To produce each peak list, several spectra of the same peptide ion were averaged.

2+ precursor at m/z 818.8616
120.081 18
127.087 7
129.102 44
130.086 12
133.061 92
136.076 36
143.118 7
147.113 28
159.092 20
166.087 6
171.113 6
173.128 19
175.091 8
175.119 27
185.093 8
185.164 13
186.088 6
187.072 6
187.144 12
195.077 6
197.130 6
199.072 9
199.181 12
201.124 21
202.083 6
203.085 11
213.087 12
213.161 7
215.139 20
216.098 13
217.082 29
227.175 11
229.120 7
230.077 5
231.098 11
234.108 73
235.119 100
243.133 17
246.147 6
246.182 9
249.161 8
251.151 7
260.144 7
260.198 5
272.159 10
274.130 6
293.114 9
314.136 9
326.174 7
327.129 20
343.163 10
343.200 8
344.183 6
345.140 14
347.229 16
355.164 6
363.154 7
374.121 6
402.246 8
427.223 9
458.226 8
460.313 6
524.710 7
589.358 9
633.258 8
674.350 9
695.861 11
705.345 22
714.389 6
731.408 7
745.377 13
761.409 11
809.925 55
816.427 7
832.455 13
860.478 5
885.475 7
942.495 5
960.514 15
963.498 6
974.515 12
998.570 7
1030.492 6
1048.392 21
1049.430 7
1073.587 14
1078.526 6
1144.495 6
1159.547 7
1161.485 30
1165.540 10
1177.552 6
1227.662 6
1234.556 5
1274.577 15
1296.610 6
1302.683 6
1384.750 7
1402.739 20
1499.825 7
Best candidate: MKDEEWNDIIETN
Estimated confidence: 0.99
Modifications: none | Explained intensity: 27% | Protein: 3-oxoacyl-[acyl-carrier-protein] reductase FabG (fabG, P0AEK2) | Protein's organism: Escherichia coli | Stretches of unproven order: M1-K2, D3-E5, W6-D8
What each peak is: {"133.061": "y1", "234.108": "y2", "363.154": "y3", "260.144": "b2", "633.258": "b5", "1048.392": "b8", "524.710": "b8^2", "1161.485": "b9", "1274.577": "b10", "216.098": "y2-H2O", "217.082": "y2-NH3", "345.140": "y3-H2O", "458.226": "y4-H2O", "326.174": "internal IET-H2O", "343.163": "internal NDI", "344.183": "internal IET", "374.121": "internal DEE", "159.092": "W immonium"}

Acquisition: In terms of species, the sample is from Escherichia coli. Dissociation method: HCD.